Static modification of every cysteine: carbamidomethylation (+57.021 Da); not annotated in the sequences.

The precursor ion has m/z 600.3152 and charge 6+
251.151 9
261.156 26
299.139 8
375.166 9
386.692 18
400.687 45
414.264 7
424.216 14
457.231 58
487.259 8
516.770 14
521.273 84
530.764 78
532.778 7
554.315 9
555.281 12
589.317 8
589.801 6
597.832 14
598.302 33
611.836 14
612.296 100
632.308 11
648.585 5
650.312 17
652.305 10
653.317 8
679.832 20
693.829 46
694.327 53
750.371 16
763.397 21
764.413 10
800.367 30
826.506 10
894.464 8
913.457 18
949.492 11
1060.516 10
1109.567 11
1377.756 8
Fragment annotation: internal HI 251.151 | y2 261.156 | internal PYN 375.166 | b6^2+ 400.687 | y3 424.216 | b7^2+ 457.231 | y4 521.273 | b8^2+ 530.764 | b9^2+ 612.296 | y5-H2O 632.308 | y5 650.312 | b10^2+ 693.829 | b10^2+ M+1 694.327 | b11^2+ 750.371 | y6 763.397 | b6 800.367 | b7 913.457 | y17^2+ 949.492 | b8 1060.516
Best hit: EERTFHIFYYLLSGAGEHLKTDLLLEPYNK
Est. probability: 90%
Not ruled out: none
Mods: none; Elemental formula: C168H250N40O48; Calculated mass: 3595.8351 Da; Error: +3.4 ppm; Share of listed intensity explained: 73%; Protein: Myosin-9 (MYH9, P35579); Order not shown by the fragments: E1-H6, L12-S13, G14-L24, N29-K30

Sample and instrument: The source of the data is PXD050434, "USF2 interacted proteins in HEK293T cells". Origin (species): Homo sapiens. Conditions of this sample: strain: HEK293T; material: cells; genotype: overexpression of GFP-USF2; treatment: GFP-Trap pull-down (bait GFP-USF2); extract: GFP-Trap eluate. The proteins had been digested by trypsin. Which instrument and fragmentation? Orbitrap Exploris 240 and HCD.